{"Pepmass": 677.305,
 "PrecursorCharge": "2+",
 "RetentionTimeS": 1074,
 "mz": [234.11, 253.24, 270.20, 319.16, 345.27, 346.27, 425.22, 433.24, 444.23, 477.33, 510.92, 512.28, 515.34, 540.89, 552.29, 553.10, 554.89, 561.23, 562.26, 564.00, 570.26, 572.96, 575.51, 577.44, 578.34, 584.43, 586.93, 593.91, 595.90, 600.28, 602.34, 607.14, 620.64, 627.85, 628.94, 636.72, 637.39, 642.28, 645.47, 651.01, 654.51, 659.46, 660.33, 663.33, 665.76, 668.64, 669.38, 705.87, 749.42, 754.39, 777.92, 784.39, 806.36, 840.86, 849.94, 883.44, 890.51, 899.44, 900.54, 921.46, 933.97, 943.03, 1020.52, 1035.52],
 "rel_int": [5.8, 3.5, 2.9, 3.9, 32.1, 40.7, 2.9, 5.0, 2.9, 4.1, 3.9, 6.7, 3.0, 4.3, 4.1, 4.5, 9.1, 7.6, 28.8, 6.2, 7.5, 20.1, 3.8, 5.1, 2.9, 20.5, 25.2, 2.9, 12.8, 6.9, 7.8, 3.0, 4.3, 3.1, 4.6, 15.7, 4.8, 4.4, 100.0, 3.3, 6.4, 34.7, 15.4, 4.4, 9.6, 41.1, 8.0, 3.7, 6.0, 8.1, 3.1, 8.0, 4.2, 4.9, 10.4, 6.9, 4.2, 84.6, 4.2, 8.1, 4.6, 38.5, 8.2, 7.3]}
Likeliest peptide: SVM[+15.9949]HEALHNHY, probability 0.99
Modifications: oxidation on M3; Elemental formula: C58H84N18O18S; Monoisotopic mass: 1352.5932 Da; Matched intensity: 21%; Cleavages seen: 8 of 10; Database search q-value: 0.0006
Ion assignments:
  668.64 precursor-H2O 2+
  586.93 b10 2+
  584.43 y9 2+
  1020.52 y8
  921.46 b8
  754.39 y6
  784.39 b7
  570.26 y4
  1035.52 b9
  883.44 y7
  600.28 b5
  433.24 y3
  552.29 y4-H2O
  319.16 y2

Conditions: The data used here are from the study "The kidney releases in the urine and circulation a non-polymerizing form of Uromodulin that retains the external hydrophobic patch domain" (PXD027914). The sample was prepared from Homo sapiens. Experimental condition: method: Orbitrap Fusion Lumos, chymotrypsin digest, CID. Proteolytic enzyme: chymotrypsin. Fragmentation used: CID. Fragments were measured at unit resolution, so match them within 0.5 m/z.